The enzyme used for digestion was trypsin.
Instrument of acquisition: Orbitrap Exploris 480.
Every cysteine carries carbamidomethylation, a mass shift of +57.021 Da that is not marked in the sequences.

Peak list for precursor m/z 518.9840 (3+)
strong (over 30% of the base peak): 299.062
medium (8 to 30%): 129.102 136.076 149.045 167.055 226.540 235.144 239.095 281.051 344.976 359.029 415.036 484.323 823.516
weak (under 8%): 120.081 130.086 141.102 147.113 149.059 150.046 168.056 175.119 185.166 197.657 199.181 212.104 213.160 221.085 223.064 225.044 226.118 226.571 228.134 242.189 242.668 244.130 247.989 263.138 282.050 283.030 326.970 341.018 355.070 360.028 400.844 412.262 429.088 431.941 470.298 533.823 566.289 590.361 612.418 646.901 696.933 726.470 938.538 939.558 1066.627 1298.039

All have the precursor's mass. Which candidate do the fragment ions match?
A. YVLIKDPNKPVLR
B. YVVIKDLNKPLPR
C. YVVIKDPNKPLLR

Answer: A
Count the b and y ions that match: 13 for A, 3 for B and 3 for C.

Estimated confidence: almost certain, 99%
Identified fragments: 136.076 = immonium Y | 235.144 = a2 | 823.516 = y7 | 484.323 = y4 | 263.138 = b2 | 646.901 = y11^2 | 533.823 = y9^2 | 938.538 = y8 | 412.262 = y7^2 | 470.298 = internal LIKD | 590.361 = y10^2 | 1066.627 = y9 | 175.119 = y1 | 242.668 = y4^2 | 726.470 = y6 | 612.418 = y5